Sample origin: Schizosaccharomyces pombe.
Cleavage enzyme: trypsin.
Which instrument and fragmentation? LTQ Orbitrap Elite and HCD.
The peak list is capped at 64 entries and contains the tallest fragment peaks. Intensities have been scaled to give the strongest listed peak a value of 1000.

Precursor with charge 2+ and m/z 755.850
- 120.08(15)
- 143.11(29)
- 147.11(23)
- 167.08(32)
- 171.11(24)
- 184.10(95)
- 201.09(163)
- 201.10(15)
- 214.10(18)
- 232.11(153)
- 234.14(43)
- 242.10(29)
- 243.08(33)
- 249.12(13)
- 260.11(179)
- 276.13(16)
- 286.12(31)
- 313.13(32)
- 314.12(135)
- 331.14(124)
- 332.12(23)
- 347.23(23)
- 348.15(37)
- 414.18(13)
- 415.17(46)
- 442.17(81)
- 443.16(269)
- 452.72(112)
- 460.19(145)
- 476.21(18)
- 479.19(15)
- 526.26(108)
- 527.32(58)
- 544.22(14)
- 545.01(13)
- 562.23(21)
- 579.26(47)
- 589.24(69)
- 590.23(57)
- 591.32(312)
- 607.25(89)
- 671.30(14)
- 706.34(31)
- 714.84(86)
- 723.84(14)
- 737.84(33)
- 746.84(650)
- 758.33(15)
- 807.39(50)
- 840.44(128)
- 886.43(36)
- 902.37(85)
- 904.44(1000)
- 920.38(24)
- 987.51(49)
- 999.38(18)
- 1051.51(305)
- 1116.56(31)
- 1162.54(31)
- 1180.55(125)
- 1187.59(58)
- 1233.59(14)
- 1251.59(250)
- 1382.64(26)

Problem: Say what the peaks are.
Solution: 201.09: internal AE; 232.11: a2; 234.14: y2; 242.10: b2-H2O; 243.08: b2-NH3; 260.11: b2; 313.13: b3-H2O; 314.12: b3-NH3; 331.14: b3; 347.23: y3; 348.15: internal AEF; 442.17: b4-H2O; 443.16: b4-NH3; 452.72: y8 2+; 460.19: b4; 526.26: y9 2+; 527.32: y5-CH4SO; 579.26: a5; 589.24: b5-H2O; 590.23: b5-NH3; 591.32: y5; 607.25: b5; 671.30: internal PTDPM(+15.99)L; 706.34: y6; 723.84: p-CH4SO 2+; 746.84: p-H2O 2+; 807.39: y7; 840.44: y8-CH4SO; 886.43: y8-H2O; 902.37: b8-H2O; 904.44: y8; 920.38: b8; 987.51: y9-CH4SO; 1051.51: y9; 1116.56: y10-CH4SO; 1162.54: y10-H2O; 1180.55: y10; 1187.59: y11-CH4SO; 1233.59: y11-H2O; 1251.59: y11

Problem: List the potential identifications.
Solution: QMAEFPTDPM(+15.99)LSK [99%]